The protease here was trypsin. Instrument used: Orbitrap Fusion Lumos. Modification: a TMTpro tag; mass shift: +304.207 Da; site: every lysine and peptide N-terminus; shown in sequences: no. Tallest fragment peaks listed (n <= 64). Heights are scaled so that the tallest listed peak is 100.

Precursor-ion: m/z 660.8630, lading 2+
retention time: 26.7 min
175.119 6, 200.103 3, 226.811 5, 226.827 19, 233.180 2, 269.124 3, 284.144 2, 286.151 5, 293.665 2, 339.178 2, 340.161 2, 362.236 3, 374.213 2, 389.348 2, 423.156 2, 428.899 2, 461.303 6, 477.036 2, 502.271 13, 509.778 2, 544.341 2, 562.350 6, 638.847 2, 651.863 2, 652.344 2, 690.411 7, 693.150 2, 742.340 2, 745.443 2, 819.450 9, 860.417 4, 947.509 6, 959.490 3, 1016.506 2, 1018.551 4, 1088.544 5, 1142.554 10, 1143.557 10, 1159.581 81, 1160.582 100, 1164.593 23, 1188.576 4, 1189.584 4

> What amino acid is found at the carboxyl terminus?
R, arginine.

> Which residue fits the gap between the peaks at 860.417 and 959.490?
The separation is 99.073, consistent with valine (V) at residue mass 99.068.

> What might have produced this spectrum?
GVTQEQAQR (confidence 99%)

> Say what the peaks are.
ion	m/z
y_1	175.12
y_3	374.21
y_4	502.27
y_7	860.42
y_8	959.49
b_1	362.24
b_2	461.30
b_3	562.35
b_4	690.41
b_5	819.45
b_6	947.51
b_7	1018.55
y_2-NH3	286.15
y_6-NH3	742.34
b_3-H2O	544.34
precursor-H2O++	651.86
precursor-NH3++	652.34